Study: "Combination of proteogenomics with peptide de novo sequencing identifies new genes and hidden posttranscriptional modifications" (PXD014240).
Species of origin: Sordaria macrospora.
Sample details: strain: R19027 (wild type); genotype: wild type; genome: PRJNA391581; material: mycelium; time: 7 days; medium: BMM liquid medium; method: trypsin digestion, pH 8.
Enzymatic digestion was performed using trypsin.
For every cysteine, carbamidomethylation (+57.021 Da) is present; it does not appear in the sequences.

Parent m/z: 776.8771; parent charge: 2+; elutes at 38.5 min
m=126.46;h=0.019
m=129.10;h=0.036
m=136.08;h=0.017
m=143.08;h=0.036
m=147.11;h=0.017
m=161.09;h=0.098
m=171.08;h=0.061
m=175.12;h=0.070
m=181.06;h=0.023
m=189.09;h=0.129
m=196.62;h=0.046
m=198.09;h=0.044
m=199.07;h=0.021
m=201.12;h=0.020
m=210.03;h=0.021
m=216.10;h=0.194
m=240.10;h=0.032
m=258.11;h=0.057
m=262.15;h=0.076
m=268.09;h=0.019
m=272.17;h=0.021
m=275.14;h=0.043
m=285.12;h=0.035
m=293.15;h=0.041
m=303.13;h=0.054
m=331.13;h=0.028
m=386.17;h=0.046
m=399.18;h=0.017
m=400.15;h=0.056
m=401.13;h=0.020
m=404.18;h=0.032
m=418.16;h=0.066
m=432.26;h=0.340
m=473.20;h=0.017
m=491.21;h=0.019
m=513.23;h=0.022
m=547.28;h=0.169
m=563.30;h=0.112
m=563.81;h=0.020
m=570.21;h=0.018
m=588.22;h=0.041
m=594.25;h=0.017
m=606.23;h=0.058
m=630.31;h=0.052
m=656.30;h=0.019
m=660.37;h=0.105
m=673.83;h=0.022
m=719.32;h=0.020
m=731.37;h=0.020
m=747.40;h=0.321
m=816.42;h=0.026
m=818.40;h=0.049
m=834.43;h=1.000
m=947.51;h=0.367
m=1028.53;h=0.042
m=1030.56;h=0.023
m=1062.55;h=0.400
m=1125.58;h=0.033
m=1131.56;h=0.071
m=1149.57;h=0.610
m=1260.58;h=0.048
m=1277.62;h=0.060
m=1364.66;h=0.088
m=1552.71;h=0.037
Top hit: TSSQSDISSIDGLSR - 99%
Molecular formula: C61H105N19O28
Theoretical neutral mass: 1551.7376 Da
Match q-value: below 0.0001
Protein's organism: Sordaria macrospora
Peak assignments:
- y1, 175.12
- y2, 262.15
- y4, 432.26
- y5, 547.28
- y6, 660.37
- y7, 747.40
- y8, 834.43
- y9, 947.51
- y10, 1062.55
- y11, 1149.57
- y12, 1277.62
- y13, 1364.66
- b2, 189.09
- b4, 404.18
- b5, 491.21
- b6, 606.23
- b7, 719.32
- y8-H2O, 816.42
- y11-H2O, 1131.56
- y12-H2O++, 630.31
- y13-H2O++, 673.83
- b2-H2O, 171.08
- b3-H2O, 258.11
- b4-H2O, 386.17
- b5-H2O, 473.20
- b6-H2O, 588.22
- a2, 161.09
- SQ-H2O internal, 198.09
- IS internal, 201.12
- SQ internal, 216.10
- SSQ-H2O internal, 285.12
- SSQ internal, 303.13
- QSD internal, 331.13
- SQSD internal, 418.16